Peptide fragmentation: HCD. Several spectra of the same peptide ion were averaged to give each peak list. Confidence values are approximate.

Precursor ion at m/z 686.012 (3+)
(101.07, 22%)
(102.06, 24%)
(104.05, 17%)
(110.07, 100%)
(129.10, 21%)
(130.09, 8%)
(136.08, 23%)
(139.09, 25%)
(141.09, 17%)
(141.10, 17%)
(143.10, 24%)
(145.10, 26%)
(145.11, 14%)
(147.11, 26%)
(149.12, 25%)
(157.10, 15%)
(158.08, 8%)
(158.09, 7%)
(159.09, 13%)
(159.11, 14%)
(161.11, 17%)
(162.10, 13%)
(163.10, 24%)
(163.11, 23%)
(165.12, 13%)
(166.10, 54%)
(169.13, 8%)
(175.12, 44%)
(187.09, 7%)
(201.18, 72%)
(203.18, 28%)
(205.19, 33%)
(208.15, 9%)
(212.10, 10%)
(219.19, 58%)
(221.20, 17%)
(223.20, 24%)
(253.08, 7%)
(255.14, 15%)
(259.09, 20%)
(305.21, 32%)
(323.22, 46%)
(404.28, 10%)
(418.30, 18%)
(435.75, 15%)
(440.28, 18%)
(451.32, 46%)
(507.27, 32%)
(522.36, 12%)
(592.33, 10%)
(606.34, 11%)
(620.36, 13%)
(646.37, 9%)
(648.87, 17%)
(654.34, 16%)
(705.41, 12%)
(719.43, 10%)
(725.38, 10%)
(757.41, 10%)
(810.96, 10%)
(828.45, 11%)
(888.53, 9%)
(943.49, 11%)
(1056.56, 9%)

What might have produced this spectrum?
[iTRAQ8plex]-SDFAQM[Oxidation]LDAHANFLR (0.99)

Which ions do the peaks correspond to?
y1 175.12, y5 620.36, y6 757.41, y7 828.45, y8 943.49, y9 1056.56, b2 507.27, b3 654.34, b4 725.38, y1-NH3 158.09, Q immonium 101.07, M immonium 104.05, H immonium 110.07, tag ion 305.21

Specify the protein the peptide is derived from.
Peptidoglycan-associated lipoprotein (pal, P0A912), residues 82 to 96.

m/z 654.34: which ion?
The identity of the m/z 654.34 peak is b3: the first 3 residues (SDF), charge 1+.